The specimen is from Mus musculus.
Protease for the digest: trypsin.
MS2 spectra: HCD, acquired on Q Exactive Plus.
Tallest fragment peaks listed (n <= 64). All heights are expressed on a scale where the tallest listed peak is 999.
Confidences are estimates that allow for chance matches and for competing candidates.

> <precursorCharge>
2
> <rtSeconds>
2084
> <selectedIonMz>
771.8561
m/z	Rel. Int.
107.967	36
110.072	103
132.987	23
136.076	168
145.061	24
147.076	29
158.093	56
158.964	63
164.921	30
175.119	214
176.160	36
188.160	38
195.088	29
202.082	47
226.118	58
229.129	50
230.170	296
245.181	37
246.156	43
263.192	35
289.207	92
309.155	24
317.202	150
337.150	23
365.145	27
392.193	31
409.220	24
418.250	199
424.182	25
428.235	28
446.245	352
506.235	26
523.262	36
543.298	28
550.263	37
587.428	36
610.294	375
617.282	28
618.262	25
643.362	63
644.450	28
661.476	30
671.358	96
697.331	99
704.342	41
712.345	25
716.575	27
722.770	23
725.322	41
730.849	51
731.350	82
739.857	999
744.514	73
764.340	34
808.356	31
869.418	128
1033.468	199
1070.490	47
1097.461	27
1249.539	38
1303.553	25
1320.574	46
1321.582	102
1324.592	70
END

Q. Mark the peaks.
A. [(739.857, "precursor-CH4SO²⁺"), (610.294, "y5"), (446.245, "b2"), (230.170, "tag ion"), (175.119, "y1"), (418.250, "a2"), (1033.468, "y9-CH4SO"), (136.076, "imm. Y"), (317.202, "b1"), (869.418, "b6-CH4SO"), (671.358, "b4"), (289.207, "a1"), (643.362, "a4"), (158.093, "y1-NH3"), (229.129, "y2-NH3"), (1070.490, "b8-CH4SO"), (246.156, "y2"), (725.322, "y6"), (523.262, "y4"), (392.193, "y3-NH3"), (808.356, "y7-CH4SO"), (428.235, "b2-H2O"), (543.298, "b3"), (365.145, "internal SNY"), (1097.461, "y9"), (506.235, "y4-NH3"), (409.220, "y3")]

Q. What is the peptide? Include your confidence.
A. [+229.1629]-SEPQM[+15.9949]DSNYAR
Probability: 0.99
Next best: -

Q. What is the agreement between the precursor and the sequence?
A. Against the calculated m/z of 771.8564, the error is -0.4 ppm.

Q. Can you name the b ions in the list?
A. b1, b2, b3 and b4.